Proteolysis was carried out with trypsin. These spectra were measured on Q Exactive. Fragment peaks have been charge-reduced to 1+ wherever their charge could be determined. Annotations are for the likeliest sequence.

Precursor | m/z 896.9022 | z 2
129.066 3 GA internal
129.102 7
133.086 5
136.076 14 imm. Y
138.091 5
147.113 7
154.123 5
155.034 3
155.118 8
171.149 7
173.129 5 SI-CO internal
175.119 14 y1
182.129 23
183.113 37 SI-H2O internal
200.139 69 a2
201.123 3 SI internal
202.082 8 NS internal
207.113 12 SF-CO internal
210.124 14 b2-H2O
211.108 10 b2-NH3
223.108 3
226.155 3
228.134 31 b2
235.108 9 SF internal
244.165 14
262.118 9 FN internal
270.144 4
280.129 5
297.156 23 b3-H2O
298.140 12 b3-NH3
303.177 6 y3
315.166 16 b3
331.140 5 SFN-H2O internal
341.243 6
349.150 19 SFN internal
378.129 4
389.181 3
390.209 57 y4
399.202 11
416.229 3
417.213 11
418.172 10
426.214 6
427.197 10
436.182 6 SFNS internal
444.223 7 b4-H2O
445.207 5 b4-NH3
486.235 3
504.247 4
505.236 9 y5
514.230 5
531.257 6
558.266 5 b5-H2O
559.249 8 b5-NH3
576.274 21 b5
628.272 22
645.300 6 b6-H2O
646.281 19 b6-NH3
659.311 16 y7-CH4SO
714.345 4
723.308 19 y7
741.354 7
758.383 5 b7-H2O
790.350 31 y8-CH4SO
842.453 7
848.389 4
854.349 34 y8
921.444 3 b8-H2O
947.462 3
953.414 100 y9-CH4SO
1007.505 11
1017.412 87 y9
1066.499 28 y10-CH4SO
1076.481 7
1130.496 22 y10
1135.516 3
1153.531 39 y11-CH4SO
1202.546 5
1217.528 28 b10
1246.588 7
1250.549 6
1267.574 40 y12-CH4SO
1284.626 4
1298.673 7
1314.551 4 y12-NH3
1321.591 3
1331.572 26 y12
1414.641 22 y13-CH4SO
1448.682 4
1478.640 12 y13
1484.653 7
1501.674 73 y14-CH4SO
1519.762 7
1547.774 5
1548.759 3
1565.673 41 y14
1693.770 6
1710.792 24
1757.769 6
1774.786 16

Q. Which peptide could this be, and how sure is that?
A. QVSFNSIYMM[Oxidation]ADSGAR (confident, 98%)

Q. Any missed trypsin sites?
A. Zero missed sites.

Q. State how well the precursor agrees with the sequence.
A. The deviation from the calculated m/z of 896.9033 is -1.2 ppm.

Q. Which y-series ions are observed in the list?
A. y1, y3, y4, y5, y7, y8, y9, y10, y12, y13 and y14.